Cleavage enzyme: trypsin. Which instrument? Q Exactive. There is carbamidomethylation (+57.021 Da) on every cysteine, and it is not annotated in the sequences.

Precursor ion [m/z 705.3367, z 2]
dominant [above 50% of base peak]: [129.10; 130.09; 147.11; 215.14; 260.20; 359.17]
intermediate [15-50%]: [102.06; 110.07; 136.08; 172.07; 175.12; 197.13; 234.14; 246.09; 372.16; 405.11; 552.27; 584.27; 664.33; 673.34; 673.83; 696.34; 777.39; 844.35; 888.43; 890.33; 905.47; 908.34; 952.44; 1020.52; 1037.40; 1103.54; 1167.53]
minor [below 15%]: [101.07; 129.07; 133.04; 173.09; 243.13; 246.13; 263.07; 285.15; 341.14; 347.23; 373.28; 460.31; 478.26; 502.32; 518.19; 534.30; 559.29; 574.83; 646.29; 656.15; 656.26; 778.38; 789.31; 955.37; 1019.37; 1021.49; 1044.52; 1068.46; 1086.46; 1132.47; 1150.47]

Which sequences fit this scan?
EIM(ox)DKCDEIIK
P(correct): 99%
Alternatives: none close

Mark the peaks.
102.06 [a1], 129.10 [y1-H2O], 130.09 [y1-NH3], 133.04 [C(cam) immonium], 147.11 [y1], 215.14 [a2], 243.13 [b2], 260.20 [y2], 263.07 [M(ox)D internal], 372.16 [b3-H2O], 373.28 [y3], 405.11 [CDE internal], 502.32 [y4], 518.19 [CDEI internal], 552.27 [y9-CH4SO^2+], 584.27 [y9^2+], 696.34 [precursor-H2O^2+], 777.39 [y6], 844.35 [b7-CH4SO], 888.43 [y7-NH3], 890.33 [b7-H2O], 905.47 [y7], 908.34 [b7], 1019.37 [b8-H2O], 1020.52 [y8], 1037.40 [b8], 1103.54 [y9-CH4SO], 1132.47 [b9-H2O], 1150.47 [b9], 1167.53 [y9]

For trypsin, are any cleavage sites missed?
1: after K5.

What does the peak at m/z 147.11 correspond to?
Ion y1 is the peak at m/z 147.11: the last residue (K), charge 1+.

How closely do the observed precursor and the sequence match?
Expected m/z 705.3362; deviation +0.7 ppm.

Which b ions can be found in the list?
b2, b7, b8 and b9.